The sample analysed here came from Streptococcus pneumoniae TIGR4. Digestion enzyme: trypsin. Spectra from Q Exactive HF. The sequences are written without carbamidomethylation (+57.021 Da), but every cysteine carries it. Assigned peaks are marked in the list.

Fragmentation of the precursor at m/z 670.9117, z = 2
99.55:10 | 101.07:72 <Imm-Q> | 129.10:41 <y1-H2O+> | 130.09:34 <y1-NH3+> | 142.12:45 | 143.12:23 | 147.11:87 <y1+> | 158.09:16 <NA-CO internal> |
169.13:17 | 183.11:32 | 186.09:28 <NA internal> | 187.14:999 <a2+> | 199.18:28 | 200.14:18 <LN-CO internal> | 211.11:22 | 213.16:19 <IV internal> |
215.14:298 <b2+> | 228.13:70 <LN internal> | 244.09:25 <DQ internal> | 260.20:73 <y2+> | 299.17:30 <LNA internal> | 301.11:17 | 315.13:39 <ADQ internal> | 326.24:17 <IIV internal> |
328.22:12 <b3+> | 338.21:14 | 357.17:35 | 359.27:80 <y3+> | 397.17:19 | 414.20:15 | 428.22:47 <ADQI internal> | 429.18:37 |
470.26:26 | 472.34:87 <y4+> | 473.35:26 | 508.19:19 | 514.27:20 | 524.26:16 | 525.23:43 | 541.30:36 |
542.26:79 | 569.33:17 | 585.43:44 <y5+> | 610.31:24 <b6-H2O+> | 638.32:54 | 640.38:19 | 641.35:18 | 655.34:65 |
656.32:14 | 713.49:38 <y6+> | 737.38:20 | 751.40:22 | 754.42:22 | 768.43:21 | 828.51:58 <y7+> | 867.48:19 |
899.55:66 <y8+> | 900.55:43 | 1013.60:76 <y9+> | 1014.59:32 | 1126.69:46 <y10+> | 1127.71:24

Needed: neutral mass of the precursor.
Mass (neutral) 1339.809 Da, computed as (m/z − 1.00728) × 2.

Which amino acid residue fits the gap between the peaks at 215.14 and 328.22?
The spacing of 113.08 matches leucine or isoleucine (L/I), whose residue mass is 113.08.

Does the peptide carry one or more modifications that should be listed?
No modifications to list.

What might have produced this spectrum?
1. TILNADQIIVLK - 0.99